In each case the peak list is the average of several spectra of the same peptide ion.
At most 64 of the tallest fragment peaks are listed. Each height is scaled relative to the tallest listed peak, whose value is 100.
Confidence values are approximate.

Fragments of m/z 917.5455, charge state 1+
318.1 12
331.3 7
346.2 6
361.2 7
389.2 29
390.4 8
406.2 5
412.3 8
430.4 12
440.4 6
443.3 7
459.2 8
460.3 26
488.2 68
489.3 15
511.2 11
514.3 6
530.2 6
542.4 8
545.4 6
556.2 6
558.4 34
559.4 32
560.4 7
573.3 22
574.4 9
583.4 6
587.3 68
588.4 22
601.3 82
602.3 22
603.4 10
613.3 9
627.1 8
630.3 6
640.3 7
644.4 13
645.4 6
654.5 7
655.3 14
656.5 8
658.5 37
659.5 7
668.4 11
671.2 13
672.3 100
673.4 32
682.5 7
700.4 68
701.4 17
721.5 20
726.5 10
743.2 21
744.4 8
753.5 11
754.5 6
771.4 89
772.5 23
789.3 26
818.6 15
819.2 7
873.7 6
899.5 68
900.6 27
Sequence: VPYGAVLAK (prob. 99%)
Modified residues: none
Chemical formula: C44H72N10O11
Protein: DNA-directed RNA polymerase subunit beta' (rpoC, P0A8T7)
Protein positions: 997-1005
Protein's organism: Escherichia coli
Fragment assignments:
ion	m/z
a4	389.2
a5	460.3
b5	488.2
b5 isotope	489.3
y6	558.4
b6	587.3
b6 isotope	588.4
a7	672.3
b7	700.4
b7 isotope	701.4
y7	721.5
b8-H2O	753.5
b8-H2O isotope	754.5
b8	771.4
b8 isotope	772.5
prec-H2O	899.5

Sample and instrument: Source species: Escherichia coli. The technique used to fragment the peptides was CID. Fragment tolerance: 0.5 m/z.